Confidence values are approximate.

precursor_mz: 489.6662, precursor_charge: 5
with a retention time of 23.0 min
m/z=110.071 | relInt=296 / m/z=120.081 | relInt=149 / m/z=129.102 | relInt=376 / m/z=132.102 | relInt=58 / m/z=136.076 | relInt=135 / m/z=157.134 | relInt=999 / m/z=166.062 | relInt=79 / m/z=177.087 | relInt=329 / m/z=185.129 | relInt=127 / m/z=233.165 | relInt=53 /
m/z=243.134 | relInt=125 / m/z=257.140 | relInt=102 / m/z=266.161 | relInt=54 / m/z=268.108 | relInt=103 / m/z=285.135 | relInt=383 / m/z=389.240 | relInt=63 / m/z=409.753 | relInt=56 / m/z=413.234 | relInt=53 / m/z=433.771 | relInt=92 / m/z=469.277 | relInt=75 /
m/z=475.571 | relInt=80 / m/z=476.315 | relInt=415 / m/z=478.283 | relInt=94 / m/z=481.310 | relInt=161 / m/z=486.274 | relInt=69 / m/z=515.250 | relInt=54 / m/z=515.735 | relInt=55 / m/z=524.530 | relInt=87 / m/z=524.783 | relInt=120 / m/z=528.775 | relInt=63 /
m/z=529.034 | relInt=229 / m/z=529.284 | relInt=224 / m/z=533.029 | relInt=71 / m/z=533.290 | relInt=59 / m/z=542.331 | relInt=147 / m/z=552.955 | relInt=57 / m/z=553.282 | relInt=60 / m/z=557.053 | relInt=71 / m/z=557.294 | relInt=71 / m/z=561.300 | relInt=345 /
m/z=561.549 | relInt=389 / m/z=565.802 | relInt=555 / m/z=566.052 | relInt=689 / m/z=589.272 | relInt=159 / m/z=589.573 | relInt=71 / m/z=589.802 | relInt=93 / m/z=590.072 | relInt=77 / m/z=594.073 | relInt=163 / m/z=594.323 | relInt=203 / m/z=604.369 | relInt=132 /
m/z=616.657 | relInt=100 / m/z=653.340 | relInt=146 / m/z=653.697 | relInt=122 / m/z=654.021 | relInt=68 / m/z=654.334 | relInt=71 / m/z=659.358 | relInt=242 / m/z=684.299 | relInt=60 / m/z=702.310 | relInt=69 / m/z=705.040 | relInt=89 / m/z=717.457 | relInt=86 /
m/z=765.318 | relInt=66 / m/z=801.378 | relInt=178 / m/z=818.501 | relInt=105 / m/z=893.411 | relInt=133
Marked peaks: 132.102 y1; 389.240 y3; 604.369 y5; 717.457 y6; 818.501 y7; 409.753 y7²⁺; 478.283 y8²⁺; 542.331 y9²⁺; 533.290 y14³⁺; 616.657 y16³⁺; 659.358 y17³⁺; 705.040 y18³⁺; 185.129 b2; 243.134 y2-H2O; 469.277 y8-H2O²⁺; 157.134 a2; 413.234 internal FHK; 110.071 imm H; 120.081 imm F; 136.076 imm Y
Proposed peptide: AIFHKYSGREGDKHTLSKKEL (secure)
Formula: C109H174N32O32; Calculated monoisotopic mass: 2443.2972 Da; Matched intensity: 31%; Cleavages seen: 12 of 20; Taxon: Homo sapiens; Residues the ladder does not order: A1-I2, Y6-S7, G8-D12, S17-K18, K19-E20

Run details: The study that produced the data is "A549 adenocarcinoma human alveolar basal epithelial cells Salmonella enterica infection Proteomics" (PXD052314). Species in the dataset: Escherichia coli and Homo sapiens. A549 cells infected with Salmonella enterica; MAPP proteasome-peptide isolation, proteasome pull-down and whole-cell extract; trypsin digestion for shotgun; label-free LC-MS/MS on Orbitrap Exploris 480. Recorded for this sample: strain: A549; material: cells. Note that the peptides were measured with no protease digestion. Acquisition: HCD on Orbitrap Exploris 480.